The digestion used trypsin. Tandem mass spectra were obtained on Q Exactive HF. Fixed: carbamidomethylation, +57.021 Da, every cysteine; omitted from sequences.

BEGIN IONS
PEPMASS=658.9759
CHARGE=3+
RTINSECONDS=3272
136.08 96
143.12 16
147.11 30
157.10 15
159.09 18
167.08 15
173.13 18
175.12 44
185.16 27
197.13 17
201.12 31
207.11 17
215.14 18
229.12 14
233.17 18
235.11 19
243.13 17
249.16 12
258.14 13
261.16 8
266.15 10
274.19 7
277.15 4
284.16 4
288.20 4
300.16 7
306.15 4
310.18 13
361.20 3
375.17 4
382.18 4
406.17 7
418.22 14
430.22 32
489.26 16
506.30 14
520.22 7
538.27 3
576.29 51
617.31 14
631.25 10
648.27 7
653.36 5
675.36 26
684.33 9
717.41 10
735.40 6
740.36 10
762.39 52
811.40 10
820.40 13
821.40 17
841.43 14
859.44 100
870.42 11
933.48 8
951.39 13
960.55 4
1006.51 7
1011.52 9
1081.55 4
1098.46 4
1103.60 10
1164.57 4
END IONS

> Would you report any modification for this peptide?
No, there is none to report.

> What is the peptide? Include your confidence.
FGSNNQYGTFPSVSAGWR
Match confidence: 99%
Alternative assignments: nothing close

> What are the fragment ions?
859.44 -> y8+, 136.08 -> imm(Y), 762.39 -> y7+, 576.29 -> y5+, 175.12 -> y1+, 430.22 -> y8++, 675.36 -> y6+, 159.09 -> imm(W), 489.26 -> y4+, 418.22 -> y3+, 841.43 -> y8-H2O+, 951.39 -> b9-H2O+, 258.14 -> internal VSA, 631.25 -> b6-NH3+, 266.15 -> internal PSV-H2O, 406.17 -> b4+, 648.27 -> b6+, 520.22 -> b5+, 1006.51 -> y9+, 284.16 -> internal PSV, 1098.46 -> b10-H2O+, 306.15 -> internal GTF, 1164.57 -> y11+, 361.20 -> y2+